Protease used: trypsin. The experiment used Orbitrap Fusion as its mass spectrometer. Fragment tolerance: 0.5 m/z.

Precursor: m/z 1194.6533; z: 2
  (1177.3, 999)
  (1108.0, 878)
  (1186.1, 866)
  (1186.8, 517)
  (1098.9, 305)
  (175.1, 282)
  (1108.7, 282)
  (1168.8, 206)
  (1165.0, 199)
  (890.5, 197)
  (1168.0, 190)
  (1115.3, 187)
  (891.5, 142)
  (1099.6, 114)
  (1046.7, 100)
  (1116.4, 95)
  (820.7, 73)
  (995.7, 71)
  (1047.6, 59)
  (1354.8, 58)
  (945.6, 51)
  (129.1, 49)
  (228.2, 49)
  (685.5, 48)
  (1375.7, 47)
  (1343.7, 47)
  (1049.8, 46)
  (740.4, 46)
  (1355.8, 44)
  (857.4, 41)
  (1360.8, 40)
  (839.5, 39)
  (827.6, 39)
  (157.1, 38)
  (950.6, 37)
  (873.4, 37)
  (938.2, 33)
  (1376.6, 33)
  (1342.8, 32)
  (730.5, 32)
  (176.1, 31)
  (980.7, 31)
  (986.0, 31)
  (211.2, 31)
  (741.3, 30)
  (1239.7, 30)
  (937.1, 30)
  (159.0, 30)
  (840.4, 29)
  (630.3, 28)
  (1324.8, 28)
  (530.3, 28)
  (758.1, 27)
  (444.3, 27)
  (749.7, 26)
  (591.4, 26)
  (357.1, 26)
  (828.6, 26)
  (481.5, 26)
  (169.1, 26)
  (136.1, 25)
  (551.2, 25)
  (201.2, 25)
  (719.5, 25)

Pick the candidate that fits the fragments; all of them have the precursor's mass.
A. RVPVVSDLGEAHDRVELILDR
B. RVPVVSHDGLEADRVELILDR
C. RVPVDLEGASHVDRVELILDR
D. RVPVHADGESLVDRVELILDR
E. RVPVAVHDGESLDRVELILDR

RVPVVSHDGLEADRVELILDR, option B. Count of matched b and y ions: 10 for A, 13 for B, 9 for C, 9 for D and 10 for E.

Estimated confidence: 99%
Annotated peaks: 129.1 [a1+] | 157.1 [y1-H2O+] | 175.1 [y1+] | 228.2 [a2+] | 551.2 [b5+] | 740.4 [y6-H2O+] | 839.5 [y7-H2O+] | 857.4 [y7+] | 873.4 [b8-NH3+] | 890.5 [b8+] | 891.5 [b8+ iso1] | 995.7 [y8-H2O+] | 1108.0 [b20++ or y20-H2O++] | 1186.1 [precursor-H2O++] | 1375.7 [b13+] | 1376.6 [b13+ iso1]